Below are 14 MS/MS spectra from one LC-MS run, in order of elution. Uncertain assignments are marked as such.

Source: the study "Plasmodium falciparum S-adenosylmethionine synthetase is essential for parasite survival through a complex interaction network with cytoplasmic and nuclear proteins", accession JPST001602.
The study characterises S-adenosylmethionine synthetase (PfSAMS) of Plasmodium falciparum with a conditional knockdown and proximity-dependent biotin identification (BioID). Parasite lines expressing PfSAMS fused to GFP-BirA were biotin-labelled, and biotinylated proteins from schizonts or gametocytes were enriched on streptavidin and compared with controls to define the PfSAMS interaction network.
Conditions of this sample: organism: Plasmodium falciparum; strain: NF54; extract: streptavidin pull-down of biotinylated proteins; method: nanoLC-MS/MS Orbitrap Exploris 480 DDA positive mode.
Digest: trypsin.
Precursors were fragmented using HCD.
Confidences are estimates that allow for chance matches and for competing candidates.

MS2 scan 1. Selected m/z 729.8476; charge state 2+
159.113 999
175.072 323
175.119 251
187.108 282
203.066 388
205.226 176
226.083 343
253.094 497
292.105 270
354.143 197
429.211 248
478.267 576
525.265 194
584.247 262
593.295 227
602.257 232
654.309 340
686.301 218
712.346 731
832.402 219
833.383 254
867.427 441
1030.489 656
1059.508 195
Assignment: SVNQYNVENTYK, high
Modifications: none
Theoretical neutral mass: 1457.6787 Da
Precursor error: +1.4 ppm
Neutral mass: 1457.681 Da
Fragment matches: 159.11 (a2+) | 187.11 (b2+) | 429.21 (b4+) | 525.27 (y4+) | 654.31 (y5+) | 867.43 (y7+) | 1030.49 (y8+)

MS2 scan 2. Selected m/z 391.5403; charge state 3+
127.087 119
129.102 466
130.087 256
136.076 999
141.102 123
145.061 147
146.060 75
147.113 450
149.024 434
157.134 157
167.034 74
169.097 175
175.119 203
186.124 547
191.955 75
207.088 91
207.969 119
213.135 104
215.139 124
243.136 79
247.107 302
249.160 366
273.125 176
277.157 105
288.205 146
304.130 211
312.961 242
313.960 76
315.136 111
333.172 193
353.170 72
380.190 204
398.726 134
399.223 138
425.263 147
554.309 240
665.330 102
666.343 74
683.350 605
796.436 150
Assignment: NVYIEEHIR, very high
Modifications: none
Theoretical neutral mass: 1171.5986 Da
Precursor error: +0.4 ppm
Neutral mass: 1171.599 Da
Fragment matches: 136.08 (immonium Y) | 175.12 (y1+) | 186.12 (a2+) | 213.14 (y3++) | 215.14 (internal-IE-CO) | 243.14 (internal-IE) | 249.16 (internal-YI-CO) | 277.16 (internal-YI) | 288.21 (y2+) | 333.17 (y5-H2O++) | 398.73 (y6++) | 425.26 (y3+) | 554.31 (y4+) | 665.33 (y5-H2O+) | 683.35 (y5+) | 796.44 (y6+)

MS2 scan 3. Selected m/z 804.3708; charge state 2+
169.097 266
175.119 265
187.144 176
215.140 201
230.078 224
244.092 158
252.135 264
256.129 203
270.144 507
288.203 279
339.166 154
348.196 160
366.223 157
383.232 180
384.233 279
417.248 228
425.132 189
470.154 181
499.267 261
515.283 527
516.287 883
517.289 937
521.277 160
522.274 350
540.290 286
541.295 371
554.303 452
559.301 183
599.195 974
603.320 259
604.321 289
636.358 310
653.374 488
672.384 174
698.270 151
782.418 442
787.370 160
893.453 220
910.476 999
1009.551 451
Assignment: [Gln->pyro-Glu]-QEDNEVQEVHEIR, very high
Modifications: cyclisation to pyroglutamate on the N-terminus
Theoretical neutral mass: 1606.7223 Da
Precursor error: +2.9 ppm
Neutral mass: 1606.727 Da
Fragment matches: 175.12 (y1+) | 230.08 (internal-DN) | 244.09 (internal-NE) | 288.20 (y2+) | 417.25 (y3+) | 470.15 (b4+) | 554.30 (y4+) | 599.20 (b5+) | 653.37 (y5+) | 698.27 (b6+) | 782.42 (y6+) | 893.45 (y7-NH3+) | 910.48 (y7+) | 1009.55 (y8+)

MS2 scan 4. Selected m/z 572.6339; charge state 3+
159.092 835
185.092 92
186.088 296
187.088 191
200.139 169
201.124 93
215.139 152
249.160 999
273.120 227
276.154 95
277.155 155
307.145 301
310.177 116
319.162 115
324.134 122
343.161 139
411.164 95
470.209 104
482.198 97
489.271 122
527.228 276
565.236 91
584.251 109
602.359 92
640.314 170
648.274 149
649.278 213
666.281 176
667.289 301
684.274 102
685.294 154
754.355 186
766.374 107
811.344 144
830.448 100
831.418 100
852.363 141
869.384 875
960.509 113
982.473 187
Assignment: AKEELISNNDINVEK, high
Modifications: none
Theoretical neutral mass: 1714.8737 Da
Precursor error: +3.6 ppm
Neutral mass: 1714.880 Da
Fragment matches: 200.14 (b2+) | 276.15 (y2+) | 277.16 (b5-H2O++) | 489.27 (y4+) | 602.36 (y5+) | 831.42 (y7+) | 982.47 (b9-NH3+)

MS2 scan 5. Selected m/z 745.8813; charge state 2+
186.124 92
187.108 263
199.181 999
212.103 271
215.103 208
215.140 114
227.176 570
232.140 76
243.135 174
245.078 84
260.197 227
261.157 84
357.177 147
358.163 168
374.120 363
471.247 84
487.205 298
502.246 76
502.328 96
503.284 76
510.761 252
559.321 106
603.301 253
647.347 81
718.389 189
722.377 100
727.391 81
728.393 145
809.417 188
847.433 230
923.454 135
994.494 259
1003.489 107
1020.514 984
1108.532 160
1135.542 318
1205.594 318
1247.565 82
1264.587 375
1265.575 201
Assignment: ILEDPNSYNNALK, very high
Modifications: none
Theoretical neutral mass: 1489.7413 Da
Precursor error: +4.5 ppm
Neutral mass: 1489.748 Da
Fragment matches: 199.18 (a2+) | 212.10 (internal-PN) | 215.14 (internal-LE-CO) | 227.18 (b2+) | 243.14 (internal-LE) | 245.08 (internal-ED) | 260.20 (y2+) | 358.16 (internal-LED) | 471.25 (b4+) | 502.25 (y9-NH3++) | 510.76 (y9++) | 559.32 (y5+) | 809.42 (y7+) | 923.45 (y8+) | 1003.49 (y9-NH3+) | 1020.51 (y9+) | 1135.54 (y10+) | 1247.57 (y11-NH3+) | 1264.59 (y11+)

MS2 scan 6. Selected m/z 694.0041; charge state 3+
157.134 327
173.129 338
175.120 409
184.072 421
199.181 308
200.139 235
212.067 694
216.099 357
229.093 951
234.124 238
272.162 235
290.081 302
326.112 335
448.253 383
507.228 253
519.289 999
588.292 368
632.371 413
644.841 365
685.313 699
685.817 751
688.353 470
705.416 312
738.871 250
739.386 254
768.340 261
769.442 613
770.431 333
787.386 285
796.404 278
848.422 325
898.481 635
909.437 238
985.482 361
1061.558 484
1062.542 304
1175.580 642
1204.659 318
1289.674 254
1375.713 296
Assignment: NNNFNTSLNYEHIASSVR, very high
Modifications: none
Theoretical neutral mass: 2078.9770 Da
Precursor error: +6.5 ppm
Neutral mass: 2078.990 Da
Fragment matches: 175.12 (y1+) | 212.07 (b2-NH3+) | 216.10 (internal-NT) | 229.09 (b2+) | 272.16 (internal-IAS) | 326.11 (b3-NH3+) | 448.25 (y4+) | 519.29 (y5+) | 588.29 (y10++) | 632.37 (y6+) | 644.84 (y11++) | 688.35 (y12++) | 738.87 (y13++) | 769.44 (y7+) | 787.39 (y14-NH3++) | 898.48 (y8+) | 1061.56 (y9+) | 1175.58 (y10+) | 1375.71 (y12+)

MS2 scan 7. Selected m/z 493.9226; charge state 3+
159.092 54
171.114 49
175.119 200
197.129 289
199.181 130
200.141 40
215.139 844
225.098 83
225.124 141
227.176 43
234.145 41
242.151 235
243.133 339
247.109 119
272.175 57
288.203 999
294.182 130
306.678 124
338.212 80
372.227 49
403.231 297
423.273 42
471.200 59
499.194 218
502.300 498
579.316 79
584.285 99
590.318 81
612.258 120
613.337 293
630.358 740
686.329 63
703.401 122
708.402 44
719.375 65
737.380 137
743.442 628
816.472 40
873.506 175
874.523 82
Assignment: EYSHIIGTGDLFK, high
Modifications: none
Theoretical neutral mass: 1478.7405 Da
Precursor error: +3.7 ppm
Neutral mass: 1478.746 Da
Fragment matches: 294.18 (y2+) | 499.19 (b4-H2O+) | 579.32 (y5+) | 719.38 (y7-H2O+) | 737.38 (y7+)
Further peaks fit a co-eluting peptide: ELLQVDLR/2 at m/z 493.29, with 175.12 (y1+) | 243.13 (b2+) | 288.20 (y2+) | 403.23 (y3+) | 502.30 (y4+) | 630.36 (y5+) | 743.44 (y6+)

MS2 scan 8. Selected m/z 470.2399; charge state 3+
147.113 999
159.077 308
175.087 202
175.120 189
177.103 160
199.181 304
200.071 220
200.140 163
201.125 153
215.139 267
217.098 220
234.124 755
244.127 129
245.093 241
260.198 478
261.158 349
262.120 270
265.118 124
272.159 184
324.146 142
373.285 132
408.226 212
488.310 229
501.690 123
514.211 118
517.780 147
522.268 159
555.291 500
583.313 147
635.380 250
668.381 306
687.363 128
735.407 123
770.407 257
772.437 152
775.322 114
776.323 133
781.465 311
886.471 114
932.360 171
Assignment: NFNFNHFDIIK, very high
Modifications: none
Theoretical neutral mass: 1407.6935 Da
Precursor error: +3.1 ppm
Neutral mass: 1407.698 Da
Fragment matches: 147.11 (y1+) | 234.12 (a2+) | 245.09 (b2-NH3+) | 260.20 (y2+) | 262.12 (b2+) | 373.29 (y3+) | 488.31 (y4+) | 635.38 (y5+) | 772.44 (y6+)

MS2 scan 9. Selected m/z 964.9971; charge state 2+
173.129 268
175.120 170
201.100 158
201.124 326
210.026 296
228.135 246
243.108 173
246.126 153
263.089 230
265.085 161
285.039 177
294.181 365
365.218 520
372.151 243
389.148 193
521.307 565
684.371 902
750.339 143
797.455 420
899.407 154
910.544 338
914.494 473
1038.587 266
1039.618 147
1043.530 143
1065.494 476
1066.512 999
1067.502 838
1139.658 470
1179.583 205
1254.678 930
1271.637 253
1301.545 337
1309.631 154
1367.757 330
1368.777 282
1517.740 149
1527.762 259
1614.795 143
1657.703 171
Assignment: VTGGSC[Carbamidomethyl]LDTQLIYGVAFK, very high
Modifications: carbamidomethylation on C6
Theoretical neutral mass: 1927.9713 Da
Precursor error: +4.3 ppm
Neutral mass: 1927.980 Da
Fragment matches: 173.13 (a2+) | 201.12 (b2+) | 228.14 (internal-GVA) | 294.18 (y2+) | 365.22 (y3+) | 389.15 (internal-C[Carbamidomethyl]LD) | 521.31 (y5+) | 684.37 (y6+) | 797.46 (y7+) | 910.54 (y8+) | 1038.59 (y9+) | 1139.66 (y10+) | 1254.68 (y11+) | 1367.76 (y12+) | 1614.80 (y14+)

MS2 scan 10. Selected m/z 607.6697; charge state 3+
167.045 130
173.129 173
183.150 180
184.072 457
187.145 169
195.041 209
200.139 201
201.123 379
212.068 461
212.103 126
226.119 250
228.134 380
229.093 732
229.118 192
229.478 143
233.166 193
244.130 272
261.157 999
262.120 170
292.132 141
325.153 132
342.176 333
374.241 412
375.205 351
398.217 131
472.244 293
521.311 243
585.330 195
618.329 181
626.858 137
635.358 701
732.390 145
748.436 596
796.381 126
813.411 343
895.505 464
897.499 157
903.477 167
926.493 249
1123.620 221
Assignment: NNIIDKDIFINFINK, very high
Modifications: none
Theoretical neutral mass: 1819.9832 Da
Precursor error: +2.2 ppm
Neutral mass: 1819.987 Da
Fragment matches: 200.14 (internal-NI-CO) | 201.12 (internal-ID-CO) | 212.07 (b2-NH3+) | 228.13 (internal-NI) | 229.09 (b2+) | 229.12 (internal-ID) | 244.13 (y2-NH3+) | 261.16 (y2+) | 262.12 (internal-NF) | 325.15 (b3-NH3+) | 342.18 (b3+) | 374.24 (y3+) | 375.21 (internal-FIN) | 472.24 (internal-IDKD) | 521.31 (y4+) | 618.33 (y5-NH3+) | 635.36 (y5+) | 748.44 (y6+) | 796.38 (b7-NH3+) | 813.41 (b7+) | 895.51 (y7+) | 926.49 (b8+) | 1123.62 (y9+)

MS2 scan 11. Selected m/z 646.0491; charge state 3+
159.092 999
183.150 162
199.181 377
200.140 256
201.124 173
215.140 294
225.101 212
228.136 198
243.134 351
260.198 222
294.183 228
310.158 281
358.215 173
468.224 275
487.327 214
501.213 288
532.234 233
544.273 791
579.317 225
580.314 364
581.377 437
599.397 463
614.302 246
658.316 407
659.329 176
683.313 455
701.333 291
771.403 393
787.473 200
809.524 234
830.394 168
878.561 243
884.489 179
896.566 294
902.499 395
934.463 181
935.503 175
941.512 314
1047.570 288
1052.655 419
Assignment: KPLFIPISVGLINPENGK, high
Modifications: none
Theoretical neutral mass: 1935.1193 Da
Precursor error: +3.2 ppm
Neutral mass: 1935.125 Da
Fragment matches: 358.22 (internal-PLF) | 544.27 (y5+) | 581.38 (b5-H2O+) | 599.40 (b5+) | 658.32 (y6+) | 771.40 (y7+) | 809.52 (b7+) | 878.56 (b8-H2O+) | 884.49 (y8+) | 896.57 (b8+) | 941.51 (y9+) | 1052.66 (b10+)
Further peaks fit a co-eluting peptide: HSFEISFWDSNVNLIK/3 at m/z 645.99, with 225.10 (b2+) | 260.20 (y2+) | 487.33 (y4+) | 501.21 (b4+) | 701.33 (b6+) | 787.47 (y7+) | 902.50 (y8+)

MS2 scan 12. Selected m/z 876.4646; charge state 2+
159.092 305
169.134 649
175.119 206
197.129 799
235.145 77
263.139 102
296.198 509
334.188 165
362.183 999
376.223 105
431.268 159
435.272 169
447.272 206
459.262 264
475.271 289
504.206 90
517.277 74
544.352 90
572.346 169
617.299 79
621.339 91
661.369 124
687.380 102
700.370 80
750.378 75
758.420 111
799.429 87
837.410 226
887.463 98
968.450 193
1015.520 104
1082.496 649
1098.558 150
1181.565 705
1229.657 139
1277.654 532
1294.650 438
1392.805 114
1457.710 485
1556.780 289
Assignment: [Gln->pyro-Glu]-QLHLPYNEIWTNIK, high
Modifications: cyclisation to pyroglutamate on the N-terminus
Theoretical neutral mass: 1750.9043 Da
Precursor error: +5.9 ppm
Neutral mass: 1750.915 Da
Fragment matches: 159.09 (immonium W) | 197.13 (a2+) | 334.19 (a3+) | 362.18 (b3+) | 447.27 (a4+) | 475.27 (b4+) | 504.21 (internal-PYNE) | 661.37 (y5+) | 1277.65 (b10+)
Further peaks fit a co-eluting peptide: RVEESVVNQGWITLQEAGINLDR/3 at m/z 876.13, with 175.12 (y1+) | 687.38 (y6+) | 758.42 (y7+) | 799.43 (b7+) | 887.46 (y8+) | 1015.52 (y9+) | 1098.56 (b10+) | 1229.66 (y11+)

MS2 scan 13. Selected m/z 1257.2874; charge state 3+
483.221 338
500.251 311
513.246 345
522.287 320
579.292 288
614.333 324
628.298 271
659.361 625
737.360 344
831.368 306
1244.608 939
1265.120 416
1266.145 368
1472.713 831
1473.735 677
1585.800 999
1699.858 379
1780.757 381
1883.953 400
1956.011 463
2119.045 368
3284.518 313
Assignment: ISANNLEGLNTNPENAYANAIIDIDENNIHDFIK, low
Neutral mass: 3768.840 Da
Fragment matches: 483.22 (b5-NH3+) | 500.25 (b5+) | 513.25 (internal-IHDF) | 522.29 (y4+) | 659.36 (y5+) | 1244.61 (y10+) | 1265.12 (y22++) | 1472.71 (y12+) | 1585.80 (y13+) | 1883.95 (y16+)

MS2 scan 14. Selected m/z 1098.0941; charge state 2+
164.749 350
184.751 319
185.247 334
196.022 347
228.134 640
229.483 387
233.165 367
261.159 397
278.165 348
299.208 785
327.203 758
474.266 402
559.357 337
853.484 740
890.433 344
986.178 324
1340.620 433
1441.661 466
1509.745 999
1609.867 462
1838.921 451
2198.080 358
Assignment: IGGVLFVEGNENLGIFEFIK, low
Neutral mass: 2194.174 Da
Fragment matches: 228.13 (b3+) | 299.21 (a4+) | 327.20 (b4+) | 853.48 (y7+) | 1509.75 (y13+)